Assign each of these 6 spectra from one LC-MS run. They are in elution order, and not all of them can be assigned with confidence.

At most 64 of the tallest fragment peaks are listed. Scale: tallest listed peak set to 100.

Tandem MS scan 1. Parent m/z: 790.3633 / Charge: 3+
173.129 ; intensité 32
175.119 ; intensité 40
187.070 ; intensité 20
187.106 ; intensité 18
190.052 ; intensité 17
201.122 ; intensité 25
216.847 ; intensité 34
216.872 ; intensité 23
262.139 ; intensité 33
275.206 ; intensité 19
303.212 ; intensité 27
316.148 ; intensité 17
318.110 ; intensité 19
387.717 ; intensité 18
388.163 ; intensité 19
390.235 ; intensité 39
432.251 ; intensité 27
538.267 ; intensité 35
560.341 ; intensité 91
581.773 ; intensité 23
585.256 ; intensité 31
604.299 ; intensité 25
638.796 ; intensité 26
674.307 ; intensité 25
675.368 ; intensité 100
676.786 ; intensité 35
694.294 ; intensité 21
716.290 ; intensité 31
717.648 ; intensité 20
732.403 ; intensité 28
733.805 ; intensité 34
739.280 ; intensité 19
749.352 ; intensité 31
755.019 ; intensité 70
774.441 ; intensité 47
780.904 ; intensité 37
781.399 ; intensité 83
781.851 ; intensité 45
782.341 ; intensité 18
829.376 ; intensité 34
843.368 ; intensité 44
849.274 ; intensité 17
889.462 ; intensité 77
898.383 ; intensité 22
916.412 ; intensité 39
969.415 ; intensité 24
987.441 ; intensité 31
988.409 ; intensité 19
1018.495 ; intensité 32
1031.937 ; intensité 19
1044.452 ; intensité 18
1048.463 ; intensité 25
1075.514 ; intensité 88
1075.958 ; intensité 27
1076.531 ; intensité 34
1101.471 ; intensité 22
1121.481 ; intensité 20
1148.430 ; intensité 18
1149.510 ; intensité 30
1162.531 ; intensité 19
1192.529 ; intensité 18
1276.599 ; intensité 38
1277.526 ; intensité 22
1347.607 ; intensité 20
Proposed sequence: not identified

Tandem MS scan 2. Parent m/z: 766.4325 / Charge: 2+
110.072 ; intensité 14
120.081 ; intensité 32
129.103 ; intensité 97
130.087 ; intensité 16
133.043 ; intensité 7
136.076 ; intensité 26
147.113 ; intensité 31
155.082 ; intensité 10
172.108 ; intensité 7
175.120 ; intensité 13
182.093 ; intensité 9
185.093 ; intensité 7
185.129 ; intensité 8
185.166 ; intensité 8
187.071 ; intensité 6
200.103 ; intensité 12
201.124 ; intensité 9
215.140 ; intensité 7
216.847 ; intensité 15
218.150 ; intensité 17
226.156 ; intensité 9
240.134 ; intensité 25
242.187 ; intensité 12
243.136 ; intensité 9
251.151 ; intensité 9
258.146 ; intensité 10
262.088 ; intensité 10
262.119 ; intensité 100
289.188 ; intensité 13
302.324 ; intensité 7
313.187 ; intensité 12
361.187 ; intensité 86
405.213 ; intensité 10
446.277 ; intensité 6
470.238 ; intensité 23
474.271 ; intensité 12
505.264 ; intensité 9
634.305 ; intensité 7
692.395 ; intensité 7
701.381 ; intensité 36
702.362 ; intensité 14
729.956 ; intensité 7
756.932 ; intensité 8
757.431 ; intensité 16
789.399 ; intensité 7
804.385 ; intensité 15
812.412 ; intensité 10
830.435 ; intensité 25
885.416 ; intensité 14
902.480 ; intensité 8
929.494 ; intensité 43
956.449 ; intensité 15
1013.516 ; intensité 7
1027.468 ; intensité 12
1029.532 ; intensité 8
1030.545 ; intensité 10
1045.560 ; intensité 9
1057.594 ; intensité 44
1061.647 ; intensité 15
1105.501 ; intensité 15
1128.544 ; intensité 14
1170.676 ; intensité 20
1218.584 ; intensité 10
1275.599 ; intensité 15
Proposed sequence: FNVIKVEPVSEAAK isolated at M+1 - 0.99
Formula: C70H115N17O21 | Species: Giardia duodenalis
Peaks accounted for:
- immonium F, 120.081
- y1-18, 129.103
- y1-17, 130.087
- y1, 147.113
- y2-17, 201.124
- y2, 218.150
- int IK, 242.187
- b2, 262.119
- y3, 289.188
- b3, 361.187
- a4, 446.277
- b4, 474.271
- y5, 505.264
- y13^2+, 692.395
- y7, 701.381
- parent-18^2+, 756.932
- parent-18^2+ 13C, 757.431
- y8-18, 812.412
- y8, 830.435
- y9, 929.494
- y10, 1057.594
- y11, 1170.676

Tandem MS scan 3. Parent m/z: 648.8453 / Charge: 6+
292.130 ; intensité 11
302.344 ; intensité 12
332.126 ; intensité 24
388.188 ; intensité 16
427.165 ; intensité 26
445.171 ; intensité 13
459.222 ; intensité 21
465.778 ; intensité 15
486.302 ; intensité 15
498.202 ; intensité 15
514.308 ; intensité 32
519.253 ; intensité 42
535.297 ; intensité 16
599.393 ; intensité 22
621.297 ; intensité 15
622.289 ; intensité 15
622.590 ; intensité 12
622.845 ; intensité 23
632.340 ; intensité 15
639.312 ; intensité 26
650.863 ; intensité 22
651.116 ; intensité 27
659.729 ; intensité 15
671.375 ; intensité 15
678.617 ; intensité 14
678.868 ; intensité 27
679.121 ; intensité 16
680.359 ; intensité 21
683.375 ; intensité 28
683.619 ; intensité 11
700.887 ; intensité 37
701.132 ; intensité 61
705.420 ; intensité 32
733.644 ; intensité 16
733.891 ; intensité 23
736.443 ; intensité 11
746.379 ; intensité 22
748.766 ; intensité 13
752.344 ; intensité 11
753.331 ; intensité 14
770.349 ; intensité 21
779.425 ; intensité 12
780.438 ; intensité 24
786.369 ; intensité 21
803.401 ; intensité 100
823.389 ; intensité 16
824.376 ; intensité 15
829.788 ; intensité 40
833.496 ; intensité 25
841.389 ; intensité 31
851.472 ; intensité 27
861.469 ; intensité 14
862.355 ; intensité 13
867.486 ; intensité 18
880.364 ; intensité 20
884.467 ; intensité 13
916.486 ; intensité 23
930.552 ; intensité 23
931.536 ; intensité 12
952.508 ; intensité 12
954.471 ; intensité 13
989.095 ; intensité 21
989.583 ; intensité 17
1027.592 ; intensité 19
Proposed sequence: QYLAYMALMAEIDEEHGVVARPLEKPPPHLTLPR isolated at M+3 - 0.90
Formula: C176H278N46O49S2
Peaks accounted for:
- b2, 292.130
- int MAE, 332.126
- b3-17, 388.188
- b4-17, 459.222
- y8^2+, 465.778
- y4, 486.302
- y9^2+, 514.308
- y5, 599.393
- b5-18, 621.297
- b5-17, 622.289
- b5, 639.312
- y18^3+, 659.729
- y19^3+, 705.420
- y6, 736.443
- b6-18, 752.344
- b6-17, 753.331
- b6, 770.349
- b7-18, 823.389
- b7-17, 824.376
- y22^3+, 829.788
- y7, 833.496
- b7, 841.389
- y23^3+, 867.486
- y8, 930.552
- b8, 954.471
- y18^2+, 989.095
- y9, 1027.592

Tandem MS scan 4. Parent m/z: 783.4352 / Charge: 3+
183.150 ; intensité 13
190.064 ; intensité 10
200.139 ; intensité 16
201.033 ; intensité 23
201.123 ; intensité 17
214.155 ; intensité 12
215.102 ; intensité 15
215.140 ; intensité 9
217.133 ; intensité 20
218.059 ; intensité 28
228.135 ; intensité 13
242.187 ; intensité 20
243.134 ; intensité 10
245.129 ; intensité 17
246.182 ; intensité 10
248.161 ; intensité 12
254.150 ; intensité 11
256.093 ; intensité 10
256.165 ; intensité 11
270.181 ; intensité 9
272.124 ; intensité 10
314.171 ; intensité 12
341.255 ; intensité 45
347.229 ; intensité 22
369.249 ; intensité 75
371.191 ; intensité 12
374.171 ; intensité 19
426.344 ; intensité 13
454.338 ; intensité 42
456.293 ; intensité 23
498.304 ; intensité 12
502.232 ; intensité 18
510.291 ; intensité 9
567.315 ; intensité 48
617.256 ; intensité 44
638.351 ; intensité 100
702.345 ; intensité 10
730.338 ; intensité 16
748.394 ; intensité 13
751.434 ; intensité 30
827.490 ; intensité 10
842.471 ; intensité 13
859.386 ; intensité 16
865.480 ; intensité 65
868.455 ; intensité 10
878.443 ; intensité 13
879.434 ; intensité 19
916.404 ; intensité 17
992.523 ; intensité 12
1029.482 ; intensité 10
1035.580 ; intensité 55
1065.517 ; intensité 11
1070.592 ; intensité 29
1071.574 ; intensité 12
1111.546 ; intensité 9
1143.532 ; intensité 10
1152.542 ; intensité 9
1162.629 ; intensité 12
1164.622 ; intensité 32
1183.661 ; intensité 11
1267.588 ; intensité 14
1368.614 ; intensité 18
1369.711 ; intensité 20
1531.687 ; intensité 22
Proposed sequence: IKVIPFEQDLEGLNIAGYTVK isolated at M+1 - 0.99
Formula: C109H175N25O32
Peaks accounted for:
- int LN-28, 200.139
- int TV, 201.123
- int LE-28, 215.140
- int PF-28, 217.133
- int LN, 228.135
- b2, 242.187
- int LE, 243.134
- int PF, 245.129
- y2, 246.182
- b3, 341.255
- y3, 347.229
- int PFE, 374.171
- a4, 426.344
- b4, 454.338
- int PFEQ, 502.232
- y4, 510.291
- y5, 567.315
- int PFEQD, 617.256
- y6, 638.351
- int PFEQDL, 730.338
- y7, 751.434
- b7, 827.490
- y8, 865.480
- b18-17^2+, 992.523
- y10, 1035.580
- b9, 1070.592
- y11, 1164.622
- b10, 1183.661

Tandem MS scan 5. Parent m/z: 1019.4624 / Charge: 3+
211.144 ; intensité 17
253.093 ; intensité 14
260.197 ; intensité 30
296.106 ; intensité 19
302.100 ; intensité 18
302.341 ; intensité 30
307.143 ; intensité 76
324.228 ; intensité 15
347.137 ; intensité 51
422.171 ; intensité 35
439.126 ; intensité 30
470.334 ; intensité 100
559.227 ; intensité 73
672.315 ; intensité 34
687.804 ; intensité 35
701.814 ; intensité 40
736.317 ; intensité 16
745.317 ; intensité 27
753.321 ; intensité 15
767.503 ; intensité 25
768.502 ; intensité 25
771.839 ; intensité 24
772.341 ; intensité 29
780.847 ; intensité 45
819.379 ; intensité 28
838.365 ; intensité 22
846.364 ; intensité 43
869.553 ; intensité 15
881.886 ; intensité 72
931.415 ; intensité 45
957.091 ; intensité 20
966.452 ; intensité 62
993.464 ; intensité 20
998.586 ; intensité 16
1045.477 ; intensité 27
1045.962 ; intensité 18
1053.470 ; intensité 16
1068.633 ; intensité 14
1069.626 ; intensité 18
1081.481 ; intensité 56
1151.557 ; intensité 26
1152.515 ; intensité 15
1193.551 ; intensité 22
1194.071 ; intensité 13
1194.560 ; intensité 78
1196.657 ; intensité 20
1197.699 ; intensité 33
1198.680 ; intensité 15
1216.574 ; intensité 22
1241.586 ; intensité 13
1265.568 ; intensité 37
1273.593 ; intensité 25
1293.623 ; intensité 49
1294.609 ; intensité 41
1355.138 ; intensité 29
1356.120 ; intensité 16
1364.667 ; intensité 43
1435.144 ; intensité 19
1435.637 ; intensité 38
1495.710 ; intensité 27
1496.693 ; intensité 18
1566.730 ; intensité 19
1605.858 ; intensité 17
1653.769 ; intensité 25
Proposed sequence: SVC(cam)YDEAGNRLHSAMAVLDFFLHDC(cam)K isolated at M+1 - 0.99
Formula: C132H199N37O41S3
Peaks accounted for:
- int HD, 253.093
- y2, 307.143
- b3, 347.137
- y3, 422.171
- int C(cam)YD, 439.126
- y4, 559.227
- y5, 672.315
- b12^2+, 701.814
- b13-18^2+, 736.317
- b13^2+, 745.317
- b14-18^2+, 771.839
- b14-17^2+, 772.341
- b14^2+, 780.847
- y6, 819.379
- b15^2+, 846.364
- b16^2+, 881.886
- b17^2+, 931.415
- y7, 966.452
- b19^2+, 1045.477
- y8, 1081.481
- y20^2+, 1151.557
- y9, 1194.560
- b11, 1265.568
- y22^2+, 1273.593
- y10, 1293.623
- y23^2+, 1355.138
- y11, 1364.667
- y24^2+, 1435.144
- y24^2+ 13C, 1435.637
- y12, 1495.710
- y13, 1566.730
- y14, 1653.769

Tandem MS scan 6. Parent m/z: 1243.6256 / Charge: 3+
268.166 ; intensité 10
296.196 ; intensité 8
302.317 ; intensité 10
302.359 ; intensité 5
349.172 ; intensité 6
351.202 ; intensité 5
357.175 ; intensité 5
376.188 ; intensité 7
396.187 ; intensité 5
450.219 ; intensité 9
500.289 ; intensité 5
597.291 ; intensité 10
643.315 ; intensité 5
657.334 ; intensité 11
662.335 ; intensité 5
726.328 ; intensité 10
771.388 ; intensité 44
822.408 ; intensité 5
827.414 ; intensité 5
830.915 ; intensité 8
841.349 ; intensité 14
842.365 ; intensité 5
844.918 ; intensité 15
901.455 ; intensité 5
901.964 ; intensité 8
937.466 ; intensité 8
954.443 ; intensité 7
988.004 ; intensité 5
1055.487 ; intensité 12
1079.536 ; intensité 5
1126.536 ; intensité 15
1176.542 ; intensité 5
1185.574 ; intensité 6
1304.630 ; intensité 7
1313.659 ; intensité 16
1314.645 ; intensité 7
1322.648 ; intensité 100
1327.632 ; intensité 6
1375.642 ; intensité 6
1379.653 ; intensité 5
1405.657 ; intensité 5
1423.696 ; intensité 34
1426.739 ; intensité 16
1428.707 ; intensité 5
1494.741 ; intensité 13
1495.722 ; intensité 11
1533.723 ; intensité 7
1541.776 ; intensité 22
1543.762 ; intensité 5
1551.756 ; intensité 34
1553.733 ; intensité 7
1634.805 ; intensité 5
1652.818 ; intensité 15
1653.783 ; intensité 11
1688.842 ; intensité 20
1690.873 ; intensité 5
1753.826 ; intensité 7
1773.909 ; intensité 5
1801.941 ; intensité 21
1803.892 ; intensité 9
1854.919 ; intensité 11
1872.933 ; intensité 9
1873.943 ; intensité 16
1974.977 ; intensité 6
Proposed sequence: ITVIDDIEREEIDFIATTTGATPVATIDEFTSDK isolated at M+2 - 0.99
Formula: C163H260N38O61
Peaks accounted for:
- int PVA, 268.166
- b3-18, 296.196
- y3, 349.172
- int IDF, 376.188
- y4, 450.219
- y5, 597.291
- b6, 657.334
- y6, 726.328
- b13^2+, 771.388
- y7, 841.349
- b14^2+, 844.918
- b15^2+, 901.455
- b15^2+ 13C, 901.964
- y8, 954.443
- y9, 1055.487
- b19-18^2+, 1079.536
- y10, 1126.536
- y12-18, 1304.630
- b11, 1313.659
- y12, 1322.648
- y25-18^2+, 1327.632
- y13-18, 1405.657
- y13, 1423.696
- b12, 1426.739
- y14, 1494.741
- y15-18, 1533.723
- b13, 1541.776
- y15, 1551.756
- y16-18, 1634.805
- y16, 1652.818
- b14, 1688.842
- y17, 1753.826
- b15, 1801.941
- y18, 1854.919
- b16, 1872.933
- b16 13C, 1873.943

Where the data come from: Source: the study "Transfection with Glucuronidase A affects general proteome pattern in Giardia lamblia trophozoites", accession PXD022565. The sample analysed here came from Giardia duodenalis assemblage B. Sample details: strain: WBC6; material: trophozoites; genotype: wild type (untransfected); medium: modified TYI-S-33. Proteolytic enzyme: trypsin. Instrument: Q Exactive HF; fragmentation: HCD.